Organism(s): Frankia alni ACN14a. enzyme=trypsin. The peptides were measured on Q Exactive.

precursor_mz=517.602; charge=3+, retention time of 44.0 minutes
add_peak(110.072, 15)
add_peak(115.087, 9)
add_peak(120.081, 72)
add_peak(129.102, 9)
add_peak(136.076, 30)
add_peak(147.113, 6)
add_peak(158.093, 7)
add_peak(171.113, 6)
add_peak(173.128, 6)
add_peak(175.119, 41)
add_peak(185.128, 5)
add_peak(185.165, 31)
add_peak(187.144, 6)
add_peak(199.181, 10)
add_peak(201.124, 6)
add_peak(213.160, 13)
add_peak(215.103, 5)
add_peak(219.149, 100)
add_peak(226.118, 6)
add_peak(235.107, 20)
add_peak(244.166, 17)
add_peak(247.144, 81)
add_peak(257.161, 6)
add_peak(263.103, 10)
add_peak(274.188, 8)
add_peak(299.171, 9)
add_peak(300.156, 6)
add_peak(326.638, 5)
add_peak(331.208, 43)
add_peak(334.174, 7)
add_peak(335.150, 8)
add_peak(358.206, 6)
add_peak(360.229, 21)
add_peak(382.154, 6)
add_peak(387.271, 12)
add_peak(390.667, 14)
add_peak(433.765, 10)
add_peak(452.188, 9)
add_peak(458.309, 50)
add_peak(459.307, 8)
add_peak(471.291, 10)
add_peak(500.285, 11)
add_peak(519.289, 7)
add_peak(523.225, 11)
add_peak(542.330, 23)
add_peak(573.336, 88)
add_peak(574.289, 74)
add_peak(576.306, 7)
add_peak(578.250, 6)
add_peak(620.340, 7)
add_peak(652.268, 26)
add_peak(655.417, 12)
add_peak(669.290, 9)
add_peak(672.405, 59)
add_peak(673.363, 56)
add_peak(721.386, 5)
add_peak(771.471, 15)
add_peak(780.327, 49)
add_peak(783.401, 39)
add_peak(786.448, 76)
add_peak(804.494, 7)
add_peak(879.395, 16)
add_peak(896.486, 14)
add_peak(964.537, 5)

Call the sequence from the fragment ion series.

With m/z 517.602 and charge 3+, the precursor has a neutral mass of 1549.784 Da.

y ladder from the C-terminus, baseline water + proton = 19.018:
y1 175.119: +156.101 = R
y2 274.188: +99.069 = V
y3 387.271: +113.083 = L/I
y4 458.309: +71.038 = A
y5 573.336: +115.027 = D
y6 672.405: +99.069 = V
y7 771.471: +99.066 = V
From the last y ion to the intact peptide (MH+): 779.32 = a stretch of undetermined residues

Here is the b series, read from the N-terminus and starting from a proton (1.007):
b 452.188: +451.181 = a stretch of undetermined residues
b 523.225: +71.037 = A
b 652.268: +129.043 = E
b 780.327: +128.059 = Q
b 879.395: +99.068 = V

So far the sequence reads {451.181}AEQVVDALVR, with masses in place of the unread parts. Mass does not tell L from I, so L stands for either.

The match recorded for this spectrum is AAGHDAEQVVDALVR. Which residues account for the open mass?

Gap 451.181 -> AAGHD (451.182)
Peptide mass: 1549.785 Da (calculated).

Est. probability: 0.99
Peak annotations:
- y5, 573.336
- y6, 672.405
- y4, 458.309
- b8, 780.327
- y1, 175.119
- b7, 652.268
- b9, 879.395
- y7, 771.471
- immonium H, 110.072
- b8 2+, 390.667
- y3, 387.271
- b6, 523.225
- b5, 452.188
- a2, 115.087
- y2, 274.188
- y1-NH3, 158.093
- y2-NH3, 257.161
- b8-NH3 2+, 382.154
- int. DAL, 300.156
- b7 2+, 326.638